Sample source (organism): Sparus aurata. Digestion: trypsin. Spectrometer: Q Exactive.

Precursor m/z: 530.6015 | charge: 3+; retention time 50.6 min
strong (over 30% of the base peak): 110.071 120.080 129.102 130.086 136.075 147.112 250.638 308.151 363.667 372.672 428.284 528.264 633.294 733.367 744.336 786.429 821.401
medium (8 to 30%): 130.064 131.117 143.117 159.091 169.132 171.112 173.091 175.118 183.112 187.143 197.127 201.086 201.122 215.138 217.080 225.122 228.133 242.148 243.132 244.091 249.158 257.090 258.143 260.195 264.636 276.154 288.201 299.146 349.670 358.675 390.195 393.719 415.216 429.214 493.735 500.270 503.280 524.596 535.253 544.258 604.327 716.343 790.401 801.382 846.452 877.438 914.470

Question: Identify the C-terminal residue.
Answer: Lysine (K).

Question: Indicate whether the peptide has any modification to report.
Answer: Nope.

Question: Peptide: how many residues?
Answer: It has 13 residues.

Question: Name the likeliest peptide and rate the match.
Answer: SRFHSEIETLNEK - near certain, 99%

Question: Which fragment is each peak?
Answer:
  110.071 imm(H)
  120.080 imm(F)
  129.102 y1-H2O
  130.086 y1-NH3
  147.112 y1
  187.143 TL-CO internal
  197.127 TL-H2O internal
  215.138 TL internal
  217.080 SE internal
  225.122 EI-H2O internal
  228.133 LN internal
  243.132 EI internal
  244.091 NE internal
  258.143 y2-H2O
  264.636 b4^2+
  276.154 y2
  299.146 b5-H2O^2+
  308.151 b5^2+
  358.675 y6-NH3^2+
  363.667 b6-H2O^2+
  372.672 b6^2+
  390.195 y3
  415.216 y7-NH3^2+
  429.214 b7^2+
  493.735 b8^2+
  500.270 a4
  503.280 y4
  524.596 precursor-H2O^3+
  528.264 b4
  535.253 b9-H2O^2+
  544.258 b9^2+
  604.327 y5
  716.343 y6-NH3
  733.367 y6
  744.336 b6
  846.452 y7

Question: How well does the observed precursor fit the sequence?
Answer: Using the theoretical m/z of 530.6021, one obtains an error of -1.2 ppm.

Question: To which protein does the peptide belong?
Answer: Envoplakin-like (LOC115575925, A0A671U1Y1), residues 970 to 982.

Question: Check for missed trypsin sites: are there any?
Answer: Missed cleavages: 1; C-terminal to R2.

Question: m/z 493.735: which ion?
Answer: The ion b8^2+ accounts for m/z 493.735: the first 8 residues (SRFHSEIE), charge 2+.